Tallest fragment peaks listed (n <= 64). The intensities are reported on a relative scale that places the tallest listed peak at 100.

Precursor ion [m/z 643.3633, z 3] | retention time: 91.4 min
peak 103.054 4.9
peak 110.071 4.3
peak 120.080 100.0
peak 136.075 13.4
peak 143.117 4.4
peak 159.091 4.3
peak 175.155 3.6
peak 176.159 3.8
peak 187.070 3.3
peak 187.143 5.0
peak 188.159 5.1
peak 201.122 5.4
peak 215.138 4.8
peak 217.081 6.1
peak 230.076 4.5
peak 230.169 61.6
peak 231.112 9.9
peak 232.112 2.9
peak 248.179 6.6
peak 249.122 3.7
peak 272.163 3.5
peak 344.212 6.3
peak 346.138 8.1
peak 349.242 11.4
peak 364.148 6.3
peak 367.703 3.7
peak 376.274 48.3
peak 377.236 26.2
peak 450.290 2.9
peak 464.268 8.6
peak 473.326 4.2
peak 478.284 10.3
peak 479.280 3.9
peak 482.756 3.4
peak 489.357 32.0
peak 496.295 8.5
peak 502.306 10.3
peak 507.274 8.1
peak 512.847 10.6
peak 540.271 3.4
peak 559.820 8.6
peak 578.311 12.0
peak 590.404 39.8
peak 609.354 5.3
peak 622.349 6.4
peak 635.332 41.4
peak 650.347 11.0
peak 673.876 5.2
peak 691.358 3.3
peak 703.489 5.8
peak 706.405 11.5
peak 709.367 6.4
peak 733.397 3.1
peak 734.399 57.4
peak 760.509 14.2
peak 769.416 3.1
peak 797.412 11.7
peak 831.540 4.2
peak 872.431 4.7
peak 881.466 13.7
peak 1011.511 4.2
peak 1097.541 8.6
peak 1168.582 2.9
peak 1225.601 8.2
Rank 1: [+229.1629]-NYAGVFTDAGLTLK[+229.1629] [0.90]
Calculated mass: 1927.0821 Da
Explained intensity: 70%
Cleavages seen: 12 of 13
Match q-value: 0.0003
Source protein: Complement C3 (C3, Q2UVX4)
Protein's organism: Bos taurus
Annotation: 120.080: immonium F, 230.169: whole tag, 734.399: b(5), 376.274: y(1), 635.332: b(4), 590.404: y(3), 489.357: y(2), 760.509: y(5), 881.466: b(6), 136.075: immonium Y, 578.311: b(3), 706.405: a(5), 231.112: FT-H2O internal, 1097.541: b(8), 1225.601: b(10), 507.274: b(2), 346.138: FTD-H2O internal, 364.148: FTD internal, 344.212: b(1), 217.081: TD internal, 703.489: y(4), 187.143: LT-CO internal, 215.138: LT internal, 831.540: y(6), 479.280: a(2), 249.122: FT internal, 187.070: DA internal, 1168.582: b(9)

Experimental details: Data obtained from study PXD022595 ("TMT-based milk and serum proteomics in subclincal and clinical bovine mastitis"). The analysed material came from Bos taurus. Experimental condition: material: serum. Proteins were cut into peptides with trypsin. What were the spectra measured on? Q Exactive.